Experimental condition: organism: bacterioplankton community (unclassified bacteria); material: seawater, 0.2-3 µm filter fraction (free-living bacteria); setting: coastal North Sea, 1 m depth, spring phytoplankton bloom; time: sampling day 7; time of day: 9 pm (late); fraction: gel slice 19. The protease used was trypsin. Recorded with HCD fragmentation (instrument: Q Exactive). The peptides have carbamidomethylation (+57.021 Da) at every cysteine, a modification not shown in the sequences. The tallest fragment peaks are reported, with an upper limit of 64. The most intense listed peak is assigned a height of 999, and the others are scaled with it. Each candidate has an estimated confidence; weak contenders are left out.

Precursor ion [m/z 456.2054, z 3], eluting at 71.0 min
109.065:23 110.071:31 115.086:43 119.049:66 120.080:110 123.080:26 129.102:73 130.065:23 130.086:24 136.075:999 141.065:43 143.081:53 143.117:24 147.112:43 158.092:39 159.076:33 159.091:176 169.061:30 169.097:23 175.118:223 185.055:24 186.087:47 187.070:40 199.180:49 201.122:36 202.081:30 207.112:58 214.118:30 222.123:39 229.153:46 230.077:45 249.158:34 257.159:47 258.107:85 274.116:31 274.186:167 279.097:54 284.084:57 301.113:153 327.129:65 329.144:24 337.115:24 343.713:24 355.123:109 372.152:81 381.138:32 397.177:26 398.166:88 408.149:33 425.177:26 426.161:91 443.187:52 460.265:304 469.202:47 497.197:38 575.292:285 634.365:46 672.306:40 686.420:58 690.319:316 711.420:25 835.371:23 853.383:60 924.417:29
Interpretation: ANDAAAYDDWVR
Confidence in the match: secure
Theoretical neutral mass: 1365.5949 Da
Error: -0.4 ppm
Explained intensity: 76%
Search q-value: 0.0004
Order not fixed by the main ion series: A1-N2
Matched peaks: 115.086 is int AA-CO, 136.075 is imm(Y), 143.081 is int AA, 158.092 is a2, 159.076 is int DA-CO, 159.091 is imm(W), 169.061 is b2-NH3, 175.118 is y1, 186.087 is b2, 187.070 is int DA, 202.081 is int ND-CO, 214.118 is int AAA, 222.123 is y3-NH3^2, 230.077 is int ND, 257.159 is y2-NH3, 258.107 is int DAA, 274.186 is y2, 279.097 is int YD, 284.084 is b3-NH3, 301.113 is b3, 329.144 is int DAAA, 355.123 is b4-NH3, 372.152 is b4, 425.177 is b5-H2O, 426.161 is b5-NH3, 443.187 is b5, 460.265 is y3, 497.197 is b6-NH3, 575.292 is y4, 672.306 is y5-H2O, 690.319 is y5, 835.371 is y6-H2O, 853.383 is y6, 924.417 is y7